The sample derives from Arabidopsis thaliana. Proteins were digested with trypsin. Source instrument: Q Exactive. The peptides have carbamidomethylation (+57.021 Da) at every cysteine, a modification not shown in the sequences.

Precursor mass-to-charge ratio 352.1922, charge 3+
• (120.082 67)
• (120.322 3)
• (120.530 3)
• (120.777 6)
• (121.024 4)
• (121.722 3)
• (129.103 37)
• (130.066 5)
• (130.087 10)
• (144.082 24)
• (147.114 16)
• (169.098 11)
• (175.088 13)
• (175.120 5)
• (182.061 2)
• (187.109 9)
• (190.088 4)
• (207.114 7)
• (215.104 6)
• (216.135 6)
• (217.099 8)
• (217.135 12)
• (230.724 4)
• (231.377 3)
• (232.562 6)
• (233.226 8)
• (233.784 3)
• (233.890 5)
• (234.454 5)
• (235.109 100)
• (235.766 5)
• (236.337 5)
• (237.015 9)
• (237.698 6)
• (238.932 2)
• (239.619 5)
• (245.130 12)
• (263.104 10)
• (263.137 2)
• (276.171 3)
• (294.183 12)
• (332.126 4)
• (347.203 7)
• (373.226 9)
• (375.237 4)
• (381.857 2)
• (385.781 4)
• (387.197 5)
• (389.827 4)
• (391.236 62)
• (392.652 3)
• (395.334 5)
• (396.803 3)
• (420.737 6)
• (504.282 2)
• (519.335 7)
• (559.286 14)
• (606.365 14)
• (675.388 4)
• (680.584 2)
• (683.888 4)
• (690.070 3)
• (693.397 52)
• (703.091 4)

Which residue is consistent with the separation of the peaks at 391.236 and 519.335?
The gap equals 128.099 and corresponds to lysine (K), which has a residue mass of 128.095.

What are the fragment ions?
120.08 is immonium F, 129.10 is y1-H2O, 130.09 is y1-NH3, 147.11 is y1, 187.11 is a2, 215.10 is b2, 276.17 is y2-H2O, 294.18 is y2, 347.20 is y6²⁺, 373.23 is y3-H2O, 391.24 is y3, 420.74 is y7²⁺, 519.34 is y4, 606.37 is y5, 675.39 is y6-H2O, 693.40 is y6

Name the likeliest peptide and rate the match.
VDFSSKPFK [99%]

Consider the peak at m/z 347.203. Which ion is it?
That peak, m/z 347.203, is y6²⁺: the last 6 residues (SSKPFK), charge 2+.

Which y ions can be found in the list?
y1, y2, y3, y4, y5, y6 and y7.